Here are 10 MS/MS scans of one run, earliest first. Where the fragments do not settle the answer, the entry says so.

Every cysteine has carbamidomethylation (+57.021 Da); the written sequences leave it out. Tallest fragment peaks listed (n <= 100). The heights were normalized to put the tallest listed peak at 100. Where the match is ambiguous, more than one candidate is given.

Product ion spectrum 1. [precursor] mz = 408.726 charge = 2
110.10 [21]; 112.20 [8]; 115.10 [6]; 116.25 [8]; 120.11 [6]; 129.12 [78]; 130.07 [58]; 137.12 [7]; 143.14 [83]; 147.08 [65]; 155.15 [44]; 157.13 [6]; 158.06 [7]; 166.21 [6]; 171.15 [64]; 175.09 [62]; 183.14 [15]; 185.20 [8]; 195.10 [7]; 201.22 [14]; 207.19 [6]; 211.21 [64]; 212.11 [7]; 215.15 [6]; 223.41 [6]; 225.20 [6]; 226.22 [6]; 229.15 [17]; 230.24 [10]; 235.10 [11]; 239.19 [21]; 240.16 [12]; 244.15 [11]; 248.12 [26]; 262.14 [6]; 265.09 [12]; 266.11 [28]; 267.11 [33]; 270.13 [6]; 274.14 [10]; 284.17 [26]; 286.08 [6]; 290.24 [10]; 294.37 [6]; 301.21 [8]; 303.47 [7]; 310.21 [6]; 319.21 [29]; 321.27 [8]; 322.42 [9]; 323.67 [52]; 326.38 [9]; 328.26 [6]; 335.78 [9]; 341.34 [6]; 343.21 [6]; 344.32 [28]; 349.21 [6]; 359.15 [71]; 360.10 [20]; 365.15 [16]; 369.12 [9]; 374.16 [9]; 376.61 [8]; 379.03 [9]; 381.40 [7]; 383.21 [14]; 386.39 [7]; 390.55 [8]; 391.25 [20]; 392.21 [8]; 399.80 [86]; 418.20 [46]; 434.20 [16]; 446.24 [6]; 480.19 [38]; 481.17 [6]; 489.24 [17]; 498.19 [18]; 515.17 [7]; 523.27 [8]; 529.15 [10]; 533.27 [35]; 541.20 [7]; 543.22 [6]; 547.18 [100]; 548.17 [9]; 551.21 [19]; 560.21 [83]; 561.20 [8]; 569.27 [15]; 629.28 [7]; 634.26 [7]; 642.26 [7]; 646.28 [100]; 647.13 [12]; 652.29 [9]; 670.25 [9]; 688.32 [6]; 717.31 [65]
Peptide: [+26.0157]-EKVDATK
Assignment confidence: 0.75
Runners-up: none
Peaks accounted for: y1 (147.08), y2 (248.12), y3 (319.21), y4 (434.20), y5 (533.27), b2 (284.17), b3 (383.21), b4 (498.19), b5 (569.27), b6 (670.25), y1-18 (129.12), y3-18 (301.21), y5-18 (515.17), b2-18 (266.11), b3-18 (365.15), b4-18 (480.19), b5-18 (551.21), b6-18 (652.29), b2-17 or y5(2+) (267.11), p-18(2+) (399.80)

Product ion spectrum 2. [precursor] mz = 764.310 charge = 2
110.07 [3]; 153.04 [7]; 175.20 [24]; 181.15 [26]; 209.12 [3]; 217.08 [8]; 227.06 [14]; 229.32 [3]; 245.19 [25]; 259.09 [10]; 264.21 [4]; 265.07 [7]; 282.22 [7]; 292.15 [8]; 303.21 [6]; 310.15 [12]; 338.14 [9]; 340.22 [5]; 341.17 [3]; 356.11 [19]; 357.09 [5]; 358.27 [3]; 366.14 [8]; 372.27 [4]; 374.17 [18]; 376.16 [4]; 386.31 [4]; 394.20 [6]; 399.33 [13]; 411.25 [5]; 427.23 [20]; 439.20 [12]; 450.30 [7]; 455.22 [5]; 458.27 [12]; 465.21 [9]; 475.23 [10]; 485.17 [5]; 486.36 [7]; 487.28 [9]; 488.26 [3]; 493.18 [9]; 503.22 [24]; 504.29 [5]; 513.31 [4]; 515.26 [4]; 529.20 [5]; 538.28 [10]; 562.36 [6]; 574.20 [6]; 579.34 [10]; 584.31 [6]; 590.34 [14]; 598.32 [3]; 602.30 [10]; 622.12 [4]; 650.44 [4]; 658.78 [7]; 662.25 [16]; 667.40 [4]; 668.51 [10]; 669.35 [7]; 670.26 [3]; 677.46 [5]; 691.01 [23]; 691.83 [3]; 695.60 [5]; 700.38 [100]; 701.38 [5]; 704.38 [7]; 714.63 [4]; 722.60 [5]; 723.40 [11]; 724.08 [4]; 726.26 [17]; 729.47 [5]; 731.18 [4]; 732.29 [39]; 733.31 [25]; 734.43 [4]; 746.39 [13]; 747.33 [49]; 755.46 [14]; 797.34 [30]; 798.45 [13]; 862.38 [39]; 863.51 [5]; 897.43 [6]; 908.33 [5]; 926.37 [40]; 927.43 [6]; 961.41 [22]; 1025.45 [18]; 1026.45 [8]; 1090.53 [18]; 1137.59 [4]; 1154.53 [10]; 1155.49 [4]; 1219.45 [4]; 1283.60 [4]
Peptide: M[+15.9949]PEEVEAM[+31.9898]EMQR
Assignment confidence: 0.50
Runners-up: M[+15.9949]PEEVEAMEM[+31.9898]QR, 0.40
The doubt is over which residue is modified.
Peaks accounted for, assuming the first: y1 (175.20), y2 (303.21), y5 (726.26), y6 (797.34), y6(2+) (399.33), y7 (926.37), y8 (1025.45), y8(2+) (513.31), y9 (1154.53), y10 (1283.60), y11(2+) (691.01), b2 (245.19), b3 (374.17), b4 (503.22), b5 (602.30), y7-18 (908.33), b2-18 (227.06), b3-18 (356.11), b4-18 (485.17), b5-18 (584.31), a2 (217.08), a4 (475.23), a5 (574.20), p-18(2+) (755.46), b3-18 13C (357.09), b4 13C (504.29), y6 13C (798.45), y7 13C (927.43), y8 13C (1026.45), y9 13C (1155.49)

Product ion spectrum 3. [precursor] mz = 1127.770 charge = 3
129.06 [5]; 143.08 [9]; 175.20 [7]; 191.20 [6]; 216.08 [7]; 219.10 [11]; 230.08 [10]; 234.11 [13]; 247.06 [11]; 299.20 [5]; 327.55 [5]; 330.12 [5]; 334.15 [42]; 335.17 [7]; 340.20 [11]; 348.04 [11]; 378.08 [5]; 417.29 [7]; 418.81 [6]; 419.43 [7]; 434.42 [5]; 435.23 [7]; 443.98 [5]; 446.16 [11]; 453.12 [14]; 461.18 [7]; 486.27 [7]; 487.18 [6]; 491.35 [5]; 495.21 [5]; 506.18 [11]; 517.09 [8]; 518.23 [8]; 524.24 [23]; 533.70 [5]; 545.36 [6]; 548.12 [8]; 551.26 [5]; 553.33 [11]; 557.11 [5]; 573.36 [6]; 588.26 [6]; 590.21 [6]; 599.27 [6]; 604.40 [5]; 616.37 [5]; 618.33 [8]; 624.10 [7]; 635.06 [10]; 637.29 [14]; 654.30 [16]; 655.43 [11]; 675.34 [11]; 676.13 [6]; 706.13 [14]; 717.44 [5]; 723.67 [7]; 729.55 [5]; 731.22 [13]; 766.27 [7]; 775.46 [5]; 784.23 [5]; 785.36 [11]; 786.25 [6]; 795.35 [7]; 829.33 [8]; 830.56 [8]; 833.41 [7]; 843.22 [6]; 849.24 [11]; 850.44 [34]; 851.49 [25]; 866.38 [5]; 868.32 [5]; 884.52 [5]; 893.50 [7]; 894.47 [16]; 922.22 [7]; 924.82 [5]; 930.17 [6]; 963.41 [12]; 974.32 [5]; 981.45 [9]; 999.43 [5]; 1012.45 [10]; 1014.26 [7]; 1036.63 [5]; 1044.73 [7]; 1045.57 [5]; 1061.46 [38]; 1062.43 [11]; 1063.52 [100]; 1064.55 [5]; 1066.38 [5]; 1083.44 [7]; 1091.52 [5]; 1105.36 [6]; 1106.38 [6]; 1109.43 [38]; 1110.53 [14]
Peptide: SMDMTQPEGEHSSHEGM[+15.9949]EGMDMSHAESANSK as its M+1 isotope
Assignment confidence: 0.60
Runners-up: SMDMTQPEGEHSSHEGMEGM[+15.9949]DMSHAESANSK as its M+1 isotope, 0.25; SMDM[+15.9949]TQPEGEHSSHEGMEGMDMSHAESANSK as its M+1 isotope, 0.05
The doubt is over which residue is modified.
Peaks accounted for, assuming the first: y2 (234.11), y3 (348.04), y5 (506.18), y6 (635.06), y7 (706.13), y10 (1061.46), y12(2+) (654.30), y16(2+) (849.24), b2 (219.10), b3 (334.15), b10 (1106.38), y2-18 (216.08), y3-18 (330.12), y10 13C (1062.43)

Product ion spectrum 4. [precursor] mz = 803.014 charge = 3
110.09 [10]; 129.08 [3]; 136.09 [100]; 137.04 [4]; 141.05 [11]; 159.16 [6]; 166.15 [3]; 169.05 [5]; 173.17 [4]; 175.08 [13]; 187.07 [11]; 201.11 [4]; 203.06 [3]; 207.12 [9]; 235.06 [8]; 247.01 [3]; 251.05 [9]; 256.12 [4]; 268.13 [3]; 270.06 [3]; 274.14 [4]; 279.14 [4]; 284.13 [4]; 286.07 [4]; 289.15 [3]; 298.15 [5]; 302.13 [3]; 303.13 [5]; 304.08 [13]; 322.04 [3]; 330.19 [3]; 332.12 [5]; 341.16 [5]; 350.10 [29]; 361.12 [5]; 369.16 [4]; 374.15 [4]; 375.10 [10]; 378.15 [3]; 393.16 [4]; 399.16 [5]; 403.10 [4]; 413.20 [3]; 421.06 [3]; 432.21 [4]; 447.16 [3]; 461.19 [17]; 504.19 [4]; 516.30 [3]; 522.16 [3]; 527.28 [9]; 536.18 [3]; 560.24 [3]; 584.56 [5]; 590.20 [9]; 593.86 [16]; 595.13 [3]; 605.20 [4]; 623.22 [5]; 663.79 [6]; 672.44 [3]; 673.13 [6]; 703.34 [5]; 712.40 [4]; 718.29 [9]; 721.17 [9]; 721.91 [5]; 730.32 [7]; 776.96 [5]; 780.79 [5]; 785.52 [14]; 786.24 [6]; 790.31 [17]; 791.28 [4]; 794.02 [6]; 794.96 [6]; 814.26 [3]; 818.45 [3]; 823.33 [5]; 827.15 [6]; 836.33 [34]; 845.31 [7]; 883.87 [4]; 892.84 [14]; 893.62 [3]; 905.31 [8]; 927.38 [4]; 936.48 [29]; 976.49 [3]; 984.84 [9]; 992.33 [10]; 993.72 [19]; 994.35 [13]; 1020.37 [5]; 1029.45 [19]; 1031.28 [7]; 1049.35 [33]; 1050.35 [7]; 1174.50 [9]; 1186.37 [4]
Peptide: none found

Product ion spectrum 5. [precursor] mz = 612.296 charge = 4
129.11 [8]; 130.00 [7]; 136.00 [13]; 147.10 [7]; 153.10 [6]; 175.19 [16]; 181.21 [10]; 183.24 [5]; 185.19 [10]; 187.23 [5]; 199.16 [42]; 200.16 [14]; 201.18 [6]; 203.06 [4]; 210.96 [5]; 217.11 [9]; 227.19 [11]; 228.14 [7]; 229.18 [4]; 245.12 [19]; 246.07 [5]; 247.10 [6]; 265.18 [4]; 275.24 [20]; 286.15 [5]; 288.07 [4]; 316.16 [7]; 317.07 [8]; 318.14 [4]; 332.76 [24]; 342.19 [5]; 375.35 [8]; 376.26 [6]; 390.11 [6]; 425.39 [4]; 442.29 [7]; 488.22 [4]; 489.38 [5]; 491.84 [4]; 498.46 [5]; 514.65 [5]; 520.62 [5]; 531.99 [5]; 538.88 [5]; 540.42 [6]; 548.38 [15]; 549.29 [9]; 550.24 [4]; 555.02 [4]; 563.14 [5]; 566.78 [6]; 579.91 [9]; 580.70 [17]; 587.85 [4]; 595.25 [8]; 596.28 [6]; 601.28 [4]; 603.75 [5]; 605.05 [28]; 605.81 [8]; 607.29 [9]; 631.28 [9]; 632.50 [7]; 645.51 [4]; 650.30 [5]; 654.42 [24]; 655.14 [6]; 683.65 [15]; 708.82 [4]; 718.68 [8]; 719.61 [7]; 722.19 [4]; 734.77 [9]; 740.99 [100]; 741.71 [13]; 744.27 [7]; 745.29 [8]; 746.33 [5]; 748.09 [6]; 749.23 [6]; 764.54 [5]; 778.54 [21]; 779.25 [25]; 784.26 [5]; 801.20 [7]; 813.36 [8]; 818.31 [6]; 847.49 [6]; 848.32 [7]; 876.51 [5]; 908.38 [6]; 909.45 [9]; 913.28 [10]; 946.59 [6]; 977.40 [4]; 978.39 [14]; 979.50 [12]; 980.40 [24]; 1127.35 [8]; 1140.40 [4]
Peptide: no peptide assigned

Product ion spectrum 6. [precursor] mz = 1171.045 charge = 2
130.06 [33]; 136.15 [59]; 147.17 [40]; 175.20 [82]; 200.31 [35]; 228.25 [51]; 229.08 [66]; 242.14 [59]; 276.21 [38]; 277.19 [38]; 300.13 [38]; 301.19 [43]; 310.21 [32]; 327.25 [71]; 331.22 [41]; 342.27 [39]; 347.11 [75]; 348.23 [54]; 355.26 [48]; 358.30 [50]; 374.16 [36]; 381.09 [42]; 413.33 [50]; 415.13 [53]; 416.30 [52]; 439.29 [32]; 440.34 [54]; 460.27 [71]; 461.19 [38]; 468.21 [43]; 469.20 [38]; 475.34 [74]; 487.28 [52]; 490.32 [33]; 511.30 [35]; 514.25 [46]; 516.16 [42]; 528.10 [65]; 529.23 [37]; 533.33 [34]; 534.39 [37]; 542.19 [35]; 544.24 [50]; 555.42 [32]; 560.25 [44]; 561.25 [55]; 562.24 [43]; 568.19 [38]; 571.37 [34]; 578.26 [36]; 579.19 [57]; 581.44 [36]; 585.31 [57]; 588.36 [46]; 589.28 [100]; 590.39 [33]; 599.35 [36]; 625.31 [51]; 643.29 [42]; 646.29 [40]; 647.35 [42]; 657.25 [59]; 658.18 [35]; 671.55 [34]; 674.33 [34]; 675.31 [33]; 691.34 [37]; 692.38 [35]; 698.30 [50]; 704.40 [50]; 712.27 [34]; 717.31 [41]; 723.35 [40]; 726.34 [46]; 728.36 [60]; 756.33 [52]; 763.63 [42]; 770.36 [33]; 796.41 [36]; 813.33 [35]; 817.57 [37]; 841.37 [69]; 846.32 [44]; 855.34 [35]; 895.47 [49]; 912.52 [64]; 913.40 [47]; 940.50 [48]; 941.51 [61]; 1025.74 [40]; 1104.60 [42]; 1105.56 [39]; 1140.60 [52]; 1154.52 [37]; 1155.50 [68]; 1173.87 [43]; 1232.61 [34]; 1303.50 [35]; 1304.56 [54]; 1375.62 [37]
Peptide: YDANNIYLAAQYSQTYN[+0.9840]ATR
Assignment confidence: 0.80
Runners-up: none
Peaks accounted for: y1 (175.20), y2 (276.21), y3 (347.11), y5 (625.31), y6 (726.34), y8 (941.51), y9 (1104.60), y10 (1232.61), y11 (1303.50), b5 (578.26), b6 (691.34)

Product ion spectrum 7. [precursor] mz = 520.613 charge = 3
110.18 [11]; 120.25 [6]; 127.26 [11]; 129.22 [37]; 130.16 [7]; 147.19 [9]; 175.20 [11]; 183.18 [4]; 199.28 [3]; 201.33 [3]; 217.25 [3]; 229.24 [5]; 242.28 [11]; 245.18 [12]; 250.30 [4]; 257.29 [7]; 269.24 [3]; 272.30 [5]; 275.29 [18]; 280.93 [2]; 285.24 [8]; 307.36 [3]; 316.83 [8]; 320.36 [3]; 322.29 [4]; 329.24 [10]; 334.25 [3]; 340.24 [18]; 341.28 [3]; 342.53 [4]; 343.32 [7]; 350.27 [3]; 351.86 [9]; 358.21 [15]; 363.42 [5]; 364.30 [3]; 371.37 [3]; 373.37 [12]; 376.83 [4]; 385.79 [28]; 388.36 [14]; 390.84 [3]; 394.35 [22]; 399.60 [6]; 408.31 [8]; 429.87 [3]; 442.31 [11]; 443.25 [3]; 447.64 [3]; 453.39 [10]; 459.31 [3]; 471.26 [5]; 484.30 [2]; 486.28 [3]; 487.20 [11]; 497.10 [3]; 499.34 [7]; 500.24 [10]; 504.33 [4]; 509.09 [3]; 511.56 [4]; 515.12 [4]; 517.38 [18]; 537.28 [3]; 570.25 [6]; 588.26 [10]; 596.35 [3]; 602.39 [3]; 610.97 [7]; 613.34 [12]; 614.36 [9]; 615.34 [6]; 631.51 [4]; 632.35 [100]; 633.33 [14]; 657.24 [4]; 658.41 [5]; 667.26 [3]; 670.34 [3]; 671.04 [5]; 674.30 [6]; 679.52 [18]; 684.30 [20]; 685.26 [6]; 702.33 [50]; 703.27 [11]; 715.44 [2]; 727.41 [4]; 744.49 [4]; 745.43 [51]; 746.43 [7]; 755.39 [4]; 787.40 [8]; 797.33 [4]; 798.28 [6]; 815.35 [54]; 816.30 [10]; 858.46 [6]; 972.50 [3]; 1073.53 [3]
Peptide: AMHFTNLLDELKK
Assignment confidence: 0.99
Runners-up: none
PTMs: none | Elemental formula: C70H114N18O20S | Theoretical neutral mass: 1558.8177 Da | Taxon: Salmonella phage
Peaks accounted for: y1 (147.19), y2 (275.29), y3 (388.36), y4 (517.38), y5 (632.35), y5(2+) (316.83), y6 (745.43), y6(2+) (373.37), y7 (858.46), y7(2+) (429.87), y8 (972.50), y10(2+) (610.97), y11(2+) (679.52), y11(3+) (453.39), b3 (340.24), b4 (487.20), b5 (588.26), b6 (702.33), b6(2+) (351.86), b7 (815.35), b7(2+) (408.31), y1-18 (129.22), y4-18 (499.34), y4-17 (500.24), b5-18 (570.25), b6-18 (684.30), a2 (175.20), Imm-H (110.18), y5 13C (633.33), b6 13C (703.27), y6 13C (746.43), b7 13C (816.30)

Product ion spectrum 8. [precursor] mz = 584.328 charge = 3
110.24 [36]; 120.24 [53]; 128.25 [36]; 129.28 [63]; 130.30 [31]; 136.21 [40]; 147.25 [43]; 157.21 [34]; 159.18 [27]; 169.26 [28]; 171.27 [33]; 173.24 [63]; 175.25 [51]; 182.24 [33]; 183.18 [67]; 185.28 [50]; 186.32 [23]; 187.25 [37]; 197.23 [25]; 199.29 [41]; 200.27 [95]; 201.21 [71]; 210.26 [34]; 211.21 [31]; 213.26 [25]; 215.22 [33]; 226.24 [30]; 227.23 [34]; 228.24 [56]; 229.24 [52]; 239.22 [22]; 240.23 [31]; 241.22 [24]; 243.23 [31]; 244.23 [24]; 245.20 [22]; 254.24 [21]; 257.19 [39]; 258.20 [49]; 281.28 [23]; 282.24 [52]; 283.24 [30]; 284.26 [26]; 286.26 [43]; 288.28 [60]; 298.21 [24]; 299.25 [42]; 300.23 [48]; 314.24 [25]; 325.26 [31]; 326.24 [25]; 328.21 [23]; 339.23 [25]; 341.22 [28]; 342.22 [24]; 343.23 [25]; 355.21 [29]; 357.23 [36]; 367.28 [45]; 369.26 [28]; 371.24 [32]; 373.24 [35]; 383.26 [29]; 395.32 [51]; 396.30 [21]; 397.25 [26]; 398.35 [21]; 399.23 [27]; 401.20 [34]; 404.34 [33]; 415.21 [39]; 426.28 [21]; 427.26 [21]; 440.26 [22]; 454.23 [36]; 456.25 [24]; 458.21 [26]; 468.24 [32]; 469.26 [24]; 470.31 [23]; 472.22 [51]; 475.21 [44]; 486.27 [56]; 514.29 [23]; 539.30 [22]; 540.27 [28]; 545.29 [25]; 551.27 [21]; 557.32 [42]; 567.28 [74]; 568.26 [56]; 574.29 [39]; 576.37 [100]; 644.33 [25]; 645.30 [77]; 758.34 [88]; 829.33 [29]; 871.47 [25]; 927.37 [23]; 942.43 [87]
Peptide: AGEIPMQLAPGLAVNLR as its M+1 isotope
Assignment confidence: 0.60
Runners-up: none
Peaks accounted for: y1 (175.25), y2 (288.28), y11(2+) (576.37), b2 (129.28), b3 (258.20), b4 (371.24), b5 (468.24), b9(2+) or y9(2+) (456.25)

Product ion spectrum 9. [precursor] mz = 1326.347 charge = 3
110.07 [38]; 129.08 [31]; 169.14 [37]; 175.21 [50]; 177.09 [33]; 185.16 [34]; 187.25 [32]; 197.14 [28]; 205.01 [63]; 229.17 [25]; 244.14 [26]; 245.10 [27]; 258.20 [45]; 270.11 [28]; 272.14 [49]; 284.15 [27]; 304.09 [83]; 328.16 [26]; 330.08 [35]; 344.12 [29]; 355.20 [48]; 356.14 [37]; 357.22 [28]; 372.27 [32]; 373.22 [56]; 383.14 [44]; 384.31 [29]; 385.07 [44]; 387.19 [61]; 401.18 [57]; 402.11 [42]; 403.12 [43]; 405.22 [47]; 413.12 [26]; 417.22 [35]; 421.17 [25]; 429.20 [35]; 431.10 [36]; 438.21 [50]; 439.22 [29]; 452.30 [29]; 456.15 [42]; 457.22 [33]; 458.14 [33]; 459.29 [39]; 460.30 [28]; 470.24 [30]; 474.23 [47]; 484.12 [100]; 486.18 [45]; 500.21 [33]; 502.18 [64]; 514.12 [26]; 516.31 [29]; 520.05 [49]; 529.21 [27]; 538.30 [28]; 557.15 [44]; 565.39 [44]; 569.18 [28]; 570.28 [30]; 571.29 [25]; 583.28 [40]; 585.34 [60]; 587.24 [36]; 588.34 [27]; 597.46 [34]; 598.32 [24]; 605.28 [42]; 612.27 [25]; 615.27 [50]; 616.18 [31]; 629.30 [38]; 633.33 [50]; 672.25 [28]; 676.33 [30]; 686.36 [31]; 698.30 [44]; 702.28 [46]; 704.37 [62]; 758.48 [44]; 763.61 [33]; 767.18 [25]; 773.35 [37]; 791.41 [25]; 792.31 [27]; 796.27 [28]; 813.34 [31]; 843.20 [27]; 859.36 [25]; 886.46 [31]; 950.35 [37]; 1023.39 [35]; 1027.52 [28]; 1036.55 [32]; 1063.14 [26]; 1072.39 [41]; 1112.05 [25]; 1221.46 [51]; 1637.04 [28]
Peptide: GFVTDLASIPEALRPILHPDGPWAAAACVHDLFYQK as its M+1 isotope
Assignment confidence: 0.90
Runners-up: none
PTMs: only the fixed ones | Elemental formula: C184H275N47O50S | Theoretical neutral mass: 3975.0142 Da | Taxon: Salmonella phage
Peaks accounted for: y3 (438.21), y4 (585.34), y5 (698.30), y6 (813.34), y7 (950.35), y18(2+) (1023.39), y29(2+) (1637.04), b2 (205.01), b3 (304.09), b4 (405.22), b6 (633.33), b7 (704.37), b8 (791.41), b20(2+) (1072.39), y1-18 (129.08), y3-17 (421.17), b5-18 (502.18), b6-18 (615.27), b7-18 (686.36), b8-18 (773.35), b9-18 (886.46), b20-18(2+) (1063.14), a2 (177.09), y9(2+) or a6 (605.28), Imm-H (110.07)

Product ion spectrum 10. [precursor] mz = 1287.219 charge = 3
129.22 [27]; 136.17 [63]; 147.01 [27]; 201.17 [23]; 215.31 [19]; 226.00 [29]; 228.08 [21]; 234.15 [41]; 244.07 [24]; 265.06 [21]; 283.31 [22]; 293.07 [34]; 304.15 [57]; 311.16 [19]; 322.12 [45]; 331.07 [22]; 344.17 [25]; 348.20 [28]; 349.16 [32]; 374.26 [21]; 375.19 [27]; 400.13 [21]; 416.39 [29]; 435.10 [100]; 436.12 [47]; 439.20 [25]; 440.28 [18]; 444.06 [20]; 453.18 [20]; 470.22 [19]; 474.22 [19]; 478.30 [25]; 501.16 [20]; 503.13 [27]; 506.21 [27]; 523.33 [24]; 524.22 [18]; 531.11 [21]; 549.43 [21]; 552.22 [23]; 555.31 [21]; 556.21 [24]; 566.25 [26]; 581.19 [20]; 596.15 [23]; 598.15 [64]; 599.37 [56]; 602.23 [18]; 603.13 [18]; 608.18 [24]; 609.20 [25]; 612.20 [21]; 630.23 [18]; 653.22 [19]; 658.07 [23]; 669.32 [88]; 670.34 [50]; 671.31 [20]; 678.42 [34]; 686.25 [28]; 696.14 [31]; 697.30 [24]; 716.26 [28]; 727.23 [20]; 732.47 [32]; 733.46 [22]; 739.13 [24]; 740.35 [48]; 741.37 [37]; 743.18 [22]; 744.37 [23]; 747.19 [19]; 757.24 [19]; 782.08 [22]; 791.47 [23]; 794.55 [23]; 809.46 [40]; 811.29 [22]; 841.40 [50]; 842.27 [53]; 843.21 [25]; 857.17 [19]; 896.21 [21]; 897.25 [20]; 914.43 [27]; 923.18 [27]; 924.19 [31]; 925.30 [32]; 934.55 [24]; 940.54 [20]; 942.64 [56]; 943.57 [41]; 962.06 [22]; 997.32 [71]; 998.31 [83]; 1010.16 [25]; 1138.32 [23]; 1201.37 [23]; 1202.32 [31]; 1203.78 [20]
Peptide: NQDNHSINSQN[+0.9840]GDGVGYTMAYEFDGFGVTAAYSNSK
Assignment confidence: 0.65
Runners-up: NQDNHSINSQNGDGVGYTMAYEFDGFGVTAAYSN[+0.9840]SK, 0.10
The doubt is over which residue is modified.
Peaks accounted for, assuming the first: y1 (147.01), y2 (234.15), y3 (348.20), y4 (435.10), y5 (598.15), y6 (669.32), y7 (740.35), y8 (841.40), y9 (940.54), y10 (997.32), y14(2+) (732.47), b5 (609.20), b6 (696.14), b7 (809.46), y5-17 or a5 (581.19), b15(2+) or b7-18 (791.47), Imm-Y (136.17), y6 13C (670.34)

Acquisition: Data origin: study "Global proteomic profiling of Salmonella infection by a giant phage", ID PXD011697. Organism of origin: Salmonella phage SPN3US. Proteolytic enzyme: trypsin. Acquisition instrument: Orbitrap Fusion Lumos. The fragment scans are low resolution (about ±0.5 m/z).